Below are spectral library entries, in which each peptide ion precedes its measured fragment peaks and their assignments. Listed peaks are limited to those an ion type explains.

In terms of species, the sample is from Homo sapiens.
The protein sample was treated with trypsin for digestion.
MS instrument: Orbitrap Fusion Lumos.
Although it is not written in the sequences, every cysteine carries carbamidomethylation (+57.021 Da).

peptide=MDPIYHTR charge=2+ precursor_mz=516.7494
104.052 13 immonium M
110.071 4 immonium H
136.075 3 immonium Y
175.118 13 y1
183.148 50 int PI-CO
211.143 18 int PI
219.079 17 a2
247.074 17 b2
276.166 8 y2
288.649 3 y4++
344.130 5 b3
345.190 6 y5++
384.711 7 y6-H2O++
393.716 87 y6++
413.225 24 y3
451.229 7 y7++
576.288 100 y4
689.371 27 y5
769.402 4 y6-NH3
786.425 78 y6
901.448 14 y7
Confidence: firm, 99%

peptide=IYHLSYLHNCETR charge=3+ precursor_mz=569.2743
175.118 13 y1
249.159 59 a2
276.166 52 y2
331.142 17 y5-H2O++
331.637 10 y5-NH3++
396.201 11 b3-H2O
405.208 10 y3
408.675 37 y6++
414.214 49 b3
465.214 14 y7++
477.226 100 y11+++
501.244 12 int YHLS
531.580 28 y12+++
546.741 9 y8++
565.240 27 y4
590.266 37 y9++
614.331 23 b5
638.297 11 y10-NH3++
646.807 60 y10++
679.283 91 y5
715.339 52 y11++
796.864 11 y12++
816.344 66 y6
929.421 22 y7
1092.486 14 y8
1179.524 53 y9
Confidence: firm, 99%

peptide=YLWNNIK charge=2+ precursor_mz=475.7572
129.102 9 y1-H2O
130.086 5 y1-NH3
136.075 100 immonium Y
147.113 12 y1
159.092 11 immonium W
229.094 4 int NN
249.160 75 a2
260.196 4 y2
277.154 9 b2
301.129 12 int WN
342.177 3 int NNI
357.214 3 y3-NH3
374.241 9 y3
415.173 13 int WNN
471.256 4 y4-NH3
488.283 17 y4
528.258 7 int LWNN
657.338 9 y5-NH3
674.362 75 y5
787.444 17 y6
Confidence: firm, 99%

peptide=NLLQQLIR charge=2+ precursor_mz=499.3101
101.070 5 immonium Q
175.119 27 y1
200.139 100 a2
228.134 24 b2
288.203 10 y2
341.219 17 b3
401.288 10 y3
529.344 27 y4
640.372 13 y5-NH3
657.403 79 y5
770.490 83 y6
Confidence: firm, 99%